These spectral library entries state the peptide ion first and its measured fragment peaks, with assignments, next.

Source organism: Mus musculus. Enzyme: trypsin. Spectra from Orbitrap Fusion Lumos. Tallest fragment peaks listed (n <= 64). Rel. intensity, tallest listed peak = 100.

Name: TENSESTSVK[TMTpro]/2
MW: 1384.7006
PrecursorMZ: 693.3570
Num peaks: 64
138.055 8
140.070 6
145.049 5
157.061 3
168.065 6
171.076 4 ST-18 internal
174.087 6 NS-28 internal
184.071 5 NS-18 internal
185.056 4
185.092 5
189.087 4 ST internal
199.071 7 SE-18 internal
202.082 18 NS internal
203.102 32 a(2)
213.087 5 b(2)-18
217.082 7 SE internal
226.082 6 EN-18 internal
230.170 14
231.097 45 b(2)
244.093 4 EN internal
268.092 4
282.106 4
286.103 6
295.103 5
296.087 5
300.119 5
305.214 11 whole tag
313.114 14 ENS-18 internal
314.098 7
327.130 4 b(3)-18
331.125 7 ENS internal
345.140 12 b(3)
351.130 3
369.140 4
387.151 5
388.288 4
396.151 5
397.135 7
414.162 8 b(4)-18
415.145 4 b(4)-17
418.298 4
424.146 3
425.130 4
432.172 6 b(4)
451.319 100 y(1)
466.156 3
543.205 4 b(5)-18
550.388 39 y(2)
637.420 48 y(3)
738.467 27 y(4)
789.477 10
825.499 43 y(5)
876.326 4
877.328 12
936.531 3 y(6)-18
952.361 4
953.364 7
954.541 7 y(6)
1041.572 7 y(7)
1211.517 3
1229.542 42
1591.902 12
1795.981 7
1958.037 3
Match probability: 99%

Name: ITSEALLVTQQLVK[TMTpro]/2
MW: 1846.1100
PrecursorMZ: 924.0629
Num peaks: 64
110.071 34
120.080 30
136.075 20
159.091 6
175.119 25
181.579 13
185.128 13
187.144 7 a(2)
189.087 7
201.087 10
201.123 9
211.144 6
215.139 10 b(2)
217.082 12
227.175 11
230.113 8
230.170 36
270.108 12 SEA-18 internal
284.160 7 b(3)-18
288.119 28 SEA internal
298.212 8 ALL internal
300.118 12 TSE-18 internal
305.214 27 whole tag
314.171 12 EAL internal
318.129 8 TSE internal
323.225 21
339.163 9
358.172 8 TQQ internal
371.156 22
383.192 8
388.287 14
389.166 25 TSEA internal
399.260 6
401.203 6 SEAL internal
406.262 7
413.202 9 b(4)-18
418.298 14
450.317 6
451.320 100 y(1)
457.229 11
466.229 18
471.255 6 TQQL internal
474.256 10 a(5)
484.240 18 b(5)-18
496.276 6
502.251 26 b(5)
514.287 6
517.367 18
550.388 44 y(2)
570.315 11
579.312 11
587.341 7 a(6)
597.324 10 b(6)-18
615.334 11 b(6)
635.402 9
663.472 21 y(3)
729.397 7
774.503 7 y(4)-17
786.419 7
791.530 10 y(4)
804.484 8
902.561 8 y(5)-17
1020.637 18 y(6)
1119.705 8 y(7)
Match probability: 99%

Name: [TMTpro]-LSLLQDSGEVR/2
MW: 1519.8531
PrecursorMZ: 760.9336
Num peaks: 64
110.071 20
112.112 4
120.081 11
136.076 10
155.081 4
157.097 4
158.092 10 y(1)-17
159.091 5
162.091 4
167.082 4
169.097 3
173.128 3
173.149 4
175.119 29 y(1)
181.579 8
183.149 4
185.092 4
201.123 5
211.144 5
213.087 4
224.103 7
229.118 4
230.170 27
232.177 6
244.093 4
257.161 6 y(2)-17
274.103 8 SGE internal
274.187 25 y(2)
275.175 29
303.170 8
305.214 29 whole tag
321.209 4
323.225 22
376.287 4
388.289 7
390.303 9 a(1)
404.282 10
407.224 3
418.298 14 b(1)
433.273 3
451.320 33
460.251 4 y(4)
505.331 8 b(2)
517.367 5
547.283 60 y(5)
548.373 14
564.404 10
566.255 3
574.335 3
588.403 6
590.420 4 a(3)
618.414 12 b(3)
645.426 4
662.311 5 y(6)
722.473 7
731.499 8 b(4)
809.507 5
903.455 3 y(8)
906.556 3
963.578 5
1103.567 11 y(10)
1347.714 16
1361.718 7
1365.738 100
Match probability: 99%

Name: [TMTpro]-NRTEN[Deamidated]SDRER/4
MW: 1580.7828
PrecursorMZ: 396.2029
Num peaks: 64
110.071 45
112.087 17 imm(R-17)
115.086 11
116.055 7
116.070 6
120.068 5
136.050 7
136.075 6
157.060 5
157.108 5 y(1)-18
158.092 12 y(1)-17
175.071 5
175.119 65 y(1)
195.087 7
212.103 7
222.121 6 y(3)-17^2
230.170 5
230.635 48 y(3)^2
237.098 5
254.124 5
269.124 8
272.171 7
286.151 10 y(2)-18
287.139 10
304.161 26 y(2)
305.214 18 whole tag
314.146 6
321.209 7
322.240 8
322.659 9 y(5)-18^2
323.151 5 y(5)-17^2
323.225 10
362.236 6
377.834 5
400.231 5
403.227 8 b(4)^2
419.257 8 b(1)
436.283 5
443.236 17 y(3)-17
506.220 8
558.263 21 y(4)-17
578.752 5
602.289 5
632.311 7
645.295 13 y(5)-17
662.321 100 y(5)
688.358 5
760.327 8 y(6)-17
761.343 5
763.352 5
764.353 12
777.347 18 y(6)
888.380 15 y(7)-18
906.390 12 y(7)
920.475 17 b(5)
962.401 6
989.428 6 y(8)-18
1007.439 18 y(8)
1217.550 5
1260.555 10
1407.642 11
1421.655 9
1424.666 24
1581.789 19 p
Match probability: 99%